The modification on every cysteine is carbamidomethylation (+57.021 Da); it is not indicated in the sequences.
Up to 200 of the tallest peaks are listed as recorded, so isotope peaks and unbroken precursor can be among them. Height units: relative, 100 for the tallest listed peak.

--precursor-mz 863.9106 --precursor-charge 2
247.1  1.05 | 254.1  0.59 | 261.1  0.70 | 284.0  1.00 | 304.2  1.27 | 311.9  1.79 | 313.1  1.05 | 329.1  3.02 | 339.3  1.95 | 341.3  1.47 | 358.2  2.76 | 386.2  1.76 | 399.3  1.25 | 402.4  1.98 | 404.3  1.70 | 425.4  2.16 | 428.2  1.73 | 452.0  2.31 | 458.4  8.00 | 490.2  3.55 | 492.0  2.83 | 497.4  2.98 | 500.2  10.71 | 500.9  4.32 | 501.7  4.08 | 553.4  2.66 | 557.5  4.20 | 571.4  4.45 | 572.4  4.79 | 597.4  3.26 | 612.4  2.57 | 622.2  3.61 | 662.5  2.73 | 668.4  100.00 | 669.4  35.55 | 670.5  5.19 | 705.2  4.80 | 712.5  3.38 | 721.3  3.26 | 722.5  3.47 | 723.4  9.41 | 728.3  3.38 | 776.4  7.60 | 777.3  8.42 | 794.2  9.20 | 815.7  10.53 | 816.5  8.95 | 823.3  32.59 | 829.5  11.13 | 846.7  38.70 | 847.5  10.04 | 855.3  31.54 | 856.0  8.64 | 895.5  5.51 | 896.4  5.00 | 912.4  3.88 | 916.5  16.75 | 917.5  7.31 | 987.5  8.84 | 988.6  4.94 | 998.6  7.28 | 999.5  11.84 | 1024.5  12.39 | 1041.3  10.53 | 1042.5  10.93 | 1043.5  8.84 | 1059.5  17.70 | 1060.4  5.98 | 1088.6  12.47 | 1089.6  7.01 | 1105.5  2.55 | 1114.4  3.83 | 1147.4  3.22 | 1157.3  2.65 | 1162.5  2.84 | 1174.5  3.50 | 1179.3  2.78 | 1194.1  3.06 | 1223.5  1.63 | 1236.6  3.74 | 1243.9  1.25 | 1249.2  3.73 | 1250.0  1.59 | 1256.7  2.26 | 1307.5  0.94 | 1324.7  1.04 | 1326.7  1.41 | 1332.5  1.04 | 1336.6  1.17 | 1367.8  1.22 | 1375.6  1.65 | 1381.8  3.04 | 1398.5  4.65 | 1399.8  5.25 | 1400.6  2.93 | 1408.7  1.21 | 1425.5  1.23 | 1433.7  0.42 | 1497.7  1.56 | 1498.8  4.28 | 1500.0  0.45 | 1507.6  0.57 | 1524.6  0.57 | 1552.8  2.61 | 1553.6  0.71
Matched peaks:
m/z 571.4: y5
m/z 668.4: y6
m/z 815.7: y7
m/z 916.5: y8
m/z 987.5: y9
m/z 1088.6: y10
m/z 912.4: b8
m/z 1059.5: b9
m/z 1552.8: b14
m/z 553.4: y5-H2O
m/z 1381.8: y12-NH3
m/z 622.2: b5-NH3
m/z 722.5: b6-H2O
m/z 723.4: b6-NH3
m/z 895.5: b8-NH3
m/z 1042.5: b9-NH3
m/z 1236.6: b11-NH3
m/z 712.5: a6
m/z 855.3: p-H2O 2+
m/z 669.4: y6 isotope
m/z 917.5: y8 isotope
m/z 988.6: y9 isotope
m/z 1043.5: b9-NH3 isotope
m/z 1060.4: b9 isotope
m/z 1089.6: y10 isotope
m/z 1553.6: b14 isotope
Matches:
  QTVM(diox)FTATM(ox)PPAVER [90%]
Molecular formula: C73H119N19O25S2; Mass error: +0.0 ppm; Share of listed intensity explained: 48%; Bond coverage: 7 of 14; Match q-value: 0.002; Residues the ladder does not order: Q1-F5, P11-E14

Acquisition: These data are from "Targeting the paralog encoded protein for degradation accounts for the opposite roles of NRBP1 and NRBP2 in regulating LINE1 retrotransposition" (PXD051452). Species: Homo sapiens. Sample conditions: strain: MCF-7; material: cells; extract: immunoprecipitate, in-gel trypsin digest. Protease used: trypsin. Fragment m/z values are accurate only to about 0.5.